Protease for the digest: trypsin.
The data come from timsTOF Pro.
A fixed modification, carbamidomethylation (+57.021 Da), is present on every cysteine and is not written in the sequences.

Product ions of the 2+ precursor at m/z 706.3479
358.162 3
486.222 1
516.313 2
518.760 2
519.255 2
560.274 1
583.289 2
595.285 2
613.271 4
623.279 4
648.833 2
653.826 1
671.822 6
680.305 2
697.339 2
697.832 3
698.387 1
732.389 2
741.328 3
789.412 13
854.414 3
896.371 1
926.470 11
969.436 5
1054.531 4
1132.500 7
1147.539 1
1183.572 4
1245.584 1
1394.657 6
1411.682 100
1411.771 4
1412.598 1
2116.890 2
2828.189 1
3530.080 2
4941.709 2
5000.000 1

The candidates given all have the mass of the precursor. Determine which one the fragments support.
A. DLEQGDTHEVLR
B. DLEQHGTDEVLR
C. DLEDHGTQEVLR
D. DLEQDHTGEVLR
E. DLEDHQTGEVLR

Candidate B.

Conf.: 99%
Peak identities: 358.162 b3; 486.222 b4; 516.313 y4; 518.760 y9-H2O 2+; 519.255 y9-NH3 2+; 583.289 y10-H2O 2+; 595.285 a5; 623.279 b5; 648.833 y11 2+; 680.305 b6; 697.339 precursor-H2O 2+; 697.832 precursor-NH3 2+; 732.389 y6; 789.412 y7; 896.371 b8; 926.470 y8; 1054.531 y9; 1183.572 y10; 1411.682 precursor
Likely also present: APLYDLQGHEDR, charge 2, m/z 707.34; its peaks: 560.274 b5; 613.271 y5; 741.328 y6; 854.414 y7; 969.436 y8; 1132.500 y9; 1245.584 y10